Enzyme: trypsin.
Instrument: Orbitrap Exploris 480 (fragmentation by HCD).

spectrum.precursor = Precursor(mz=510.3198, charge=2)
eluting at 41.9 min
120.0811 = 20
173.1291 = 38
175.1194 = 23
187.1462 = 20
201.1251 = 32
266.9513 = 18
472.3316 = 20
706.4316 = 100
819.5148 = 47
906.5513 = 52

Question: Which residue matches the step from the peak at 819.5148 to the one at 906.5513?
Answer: Gap: 87.0365 | Match: serine (S) | Residue mass: 87.0320

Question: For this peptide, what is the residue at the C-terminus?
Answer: Arginine, i.e. R.

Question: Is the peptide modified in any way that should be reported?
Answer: The answer is no.

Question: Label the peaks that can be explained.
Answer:
120.08,immonium F
173.13,a2
175.12,y1
201.13,b2
472.33,y4
706.43,y6
819.51,y7
906.55,y8

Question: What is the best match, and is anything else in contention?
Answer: LSLSFLLAR
Match confidence: 99%

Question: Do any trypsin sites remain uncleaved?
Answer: Missed sites: 0.